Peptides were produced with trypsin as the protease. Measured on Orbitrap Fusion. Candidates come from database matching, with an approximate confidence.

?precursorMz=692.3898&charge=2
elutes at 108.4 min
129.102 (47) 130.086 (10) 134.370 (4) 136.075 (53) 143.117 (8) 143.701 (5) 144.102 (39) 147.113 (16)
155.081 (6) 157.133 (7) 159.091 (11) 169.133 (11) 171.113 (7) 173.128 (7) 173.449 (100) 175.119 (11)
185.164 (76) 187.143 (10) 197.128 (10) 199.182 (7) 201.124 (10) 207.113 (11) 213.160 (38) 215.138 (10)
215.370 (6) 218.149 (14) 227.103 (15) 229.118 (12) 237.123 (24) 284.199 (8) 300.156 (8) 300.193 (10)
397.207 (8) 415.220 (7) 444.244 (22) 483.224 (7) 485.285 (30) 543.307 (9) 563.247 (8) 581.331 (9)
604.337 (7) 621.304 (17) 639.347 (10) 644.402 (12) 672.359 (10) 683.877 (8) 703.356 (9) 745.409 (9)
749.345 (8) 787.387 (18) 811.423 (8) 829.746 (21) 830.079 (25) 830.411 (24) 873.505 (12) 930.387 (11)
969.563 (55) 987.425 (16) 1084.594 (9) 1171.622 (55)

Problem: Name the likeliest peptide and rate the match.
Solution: VLSDPEVAAILEK (99%)

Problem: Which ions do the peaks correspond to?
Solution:
ion	m/z
y1-H2O+	129.102
y1-NH3+	130.086
y1+	147.113
a2+	185.164
b2+	213.160
int EVA	300.156
b3+	300.193
b4-H2O+	397.207
b4+	415.220
y9++	485.285
int PEVAAI	581.331
y6+	644.402
precursor-NH3++	683.877
b8+	811.423
y9+	969.563
y10+	1084.594
y11+	1171.622

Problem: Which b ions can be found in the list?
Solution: b2, b3, b4 and b8.

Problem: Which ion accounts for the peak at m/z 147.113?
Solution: m/z: 147.113 | Ion: y1+ | Description: the last residue (K), charge 1+

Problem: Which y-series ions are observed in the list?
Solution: y1, y6, y9, y10 and y11.